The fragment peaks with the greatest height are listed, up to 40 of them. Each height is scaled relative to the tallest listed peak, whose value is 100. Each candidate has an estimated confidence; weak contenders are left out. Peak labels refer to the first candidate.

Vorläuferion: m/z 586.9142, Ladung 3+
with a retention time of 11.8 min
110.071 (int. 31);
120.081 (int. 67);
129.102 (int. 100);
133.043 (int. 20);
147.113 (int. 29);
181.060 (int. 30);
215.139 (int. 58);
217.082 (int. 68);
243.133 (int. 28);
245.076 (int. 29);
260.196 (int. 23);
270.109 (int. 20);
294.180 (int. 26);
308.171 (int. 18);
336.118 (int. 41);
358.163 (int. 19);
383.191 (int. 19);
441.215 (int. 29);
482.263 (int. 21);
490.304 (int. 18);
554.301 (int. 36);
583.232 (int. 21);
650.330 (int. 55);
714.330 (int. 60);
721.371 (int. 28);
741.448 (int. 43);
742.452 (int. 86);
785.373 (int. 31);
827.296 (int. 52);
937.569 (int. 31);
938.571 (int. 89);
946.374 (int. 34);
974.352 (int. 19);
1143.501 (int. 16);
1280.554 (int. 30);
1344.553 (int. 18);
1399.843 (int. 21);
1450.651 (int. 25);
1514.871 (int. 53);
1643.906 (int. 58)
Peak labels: 147.113 [y1 +K], 294.180 [y2 +F], 441.215 [y3 +M[+15.9949]], 554.301 [y4 +L], 714.330 [y5 +C[+57.0215]], 785.373 [y6 +A], 1344.553 [y10], 245.076 [b2 +DE], 827.296 [b7], 974.352 [b8 +F], 129.102 [y1-H2O], 490.304 [y4-CH4SO], 650.330 [y5-CH4SO], 721.371 [y6-CH4SO], 1280.554 [y10-CH4SO], 1450.651 [y12-CH4SO], 217.082 [a2], 946.374 [a8], 308.171 [GLH internal], 110.071 [imm H], 120.081 [imm F], 133.043 [imm C(cam)]
Plausible peptides:
#1 DEGLHC[+57.0215]DFAC[+57.0215]LM[+15.9949]FK (almost certain, 99%)
Elemental formula: C75H111N19O24S3 | Calculated monoisotopic mass: 1757.7211 Da | Intensity explained: 55% | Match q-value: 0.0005 | Precursor neutral mass: 1757.721 Da | Order taken from the database: D1-E2, G3-L4, H5-D7

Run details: The digestion used trypsin. Source instrument: Orbitrap Fusion Lumos.